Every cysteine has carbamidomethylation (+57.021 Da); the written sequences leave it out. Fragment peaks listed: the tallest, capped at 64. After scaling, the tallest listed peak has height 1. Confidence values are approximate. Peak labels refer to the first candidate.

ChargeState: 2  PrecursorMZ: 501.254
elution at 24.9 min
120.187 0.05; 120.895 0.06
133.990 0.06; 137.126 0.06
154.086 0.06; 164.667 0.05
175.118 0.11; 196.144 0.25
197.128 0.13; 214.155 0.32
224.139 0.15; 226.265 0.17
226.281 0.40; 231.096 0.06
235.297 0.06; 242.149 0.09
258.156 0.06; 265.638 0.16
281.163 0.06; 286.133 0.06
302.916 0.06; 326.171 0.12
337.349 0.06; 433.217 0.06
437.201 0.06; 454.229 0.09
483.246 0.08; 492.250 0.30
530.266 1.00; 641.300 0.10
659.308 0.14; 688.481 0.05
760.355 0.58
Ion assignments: y5 530.266; y7 760.355; a2 214.155; p-H2O(2+) 492.250; y5(2+) 265.638; b2-H2O 224.139; y6 659.308; b3-NH3 326.171; y1 175.118; y6-H2O 641.300; b2 242.149; b4-H2O 454.229; y4 433.217; internal TE 231.096
Best match: QLTEPSGNR
Confidence in the match: 0.99
Molecular formula: C40H68N14O16
Calculated mass: 1000.4938 Da
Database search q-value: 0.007
Protein: F-ATPase gamma subunit (CHLRE_15g635850v5, A0A2K3CWG2)
Neutral mass: 1000.493 Da

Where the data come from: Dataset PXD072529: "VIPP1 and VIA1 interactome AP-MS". Species listed for the study: Synechocystis sp. PCC 6803 and Chlamydomonas reinhardtii. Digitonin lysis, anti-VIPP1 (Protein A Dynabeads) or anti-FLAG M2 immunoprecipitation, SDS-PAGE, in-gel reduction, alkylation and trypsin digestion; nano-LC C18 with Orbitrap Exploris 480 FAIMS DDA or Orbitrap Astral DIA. Conditions of this sample: extract: co-immunoprecipitation eluate, in-gel trypsin digest. The protease used was trypsin. Fragmentation by HCD.